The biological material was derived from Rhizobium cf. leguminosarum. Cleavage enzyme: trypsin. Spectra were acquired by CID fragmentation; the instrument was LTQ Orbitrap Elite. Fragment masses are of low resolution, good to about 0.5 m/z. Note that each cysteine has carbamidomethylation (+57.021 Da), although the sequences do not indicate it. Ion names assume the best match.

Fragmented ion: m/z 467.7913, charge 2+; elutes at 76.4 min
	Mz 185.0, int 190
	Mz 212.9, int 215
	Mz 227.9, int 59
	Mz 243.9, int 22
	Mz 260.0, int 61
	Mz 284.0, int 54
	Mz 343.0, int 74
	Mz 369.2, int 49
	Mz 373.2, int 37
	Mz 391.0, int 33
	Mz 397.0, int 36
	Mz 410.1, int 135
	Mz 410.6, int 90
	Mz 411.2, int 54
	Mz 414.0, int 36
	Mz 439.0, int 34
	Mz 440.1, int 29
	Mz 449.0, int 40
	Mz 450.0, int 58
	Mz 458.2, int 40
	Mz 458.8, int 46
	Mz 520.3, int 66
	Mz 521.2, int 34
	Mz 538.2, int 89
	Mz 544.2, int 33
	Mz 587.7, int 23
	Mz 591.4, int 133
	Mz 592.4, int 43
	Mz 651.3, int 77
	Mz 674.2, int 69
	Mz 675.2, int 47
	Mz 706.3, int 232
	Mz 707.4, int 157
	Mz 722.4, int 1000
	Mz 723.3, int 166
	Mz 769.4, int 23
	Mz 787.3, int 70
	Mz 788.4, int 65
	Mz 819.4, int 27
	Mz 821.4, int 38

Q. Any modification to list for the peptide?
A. No, nothing to report.

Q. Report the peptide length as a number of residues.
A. Residue count: 8.

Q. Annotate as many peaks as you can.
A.
ion	m/z
y3 +FPK	391.0
y4 +F	538.2
y5 +L	651.3
y6 +A	722.4
y7 +V	821.4
b2 +IV	212.9
b3 +A	284.0
b5 +LF	544.2
b7 +FP	788.4
y3-18	373.2
a2	185.0
a4	369.2
precursor-18^2	458.8
y6 iso1	723.3

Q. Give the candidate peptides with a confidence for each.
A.
#1 IVALFFPK - 0.99

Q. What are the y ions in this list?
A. y3, y4, y5, y6 and y7.

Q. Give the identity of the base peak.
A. m/z 722.4 represents y6, namely the last 6 residues (ALFFPK), charge 1+.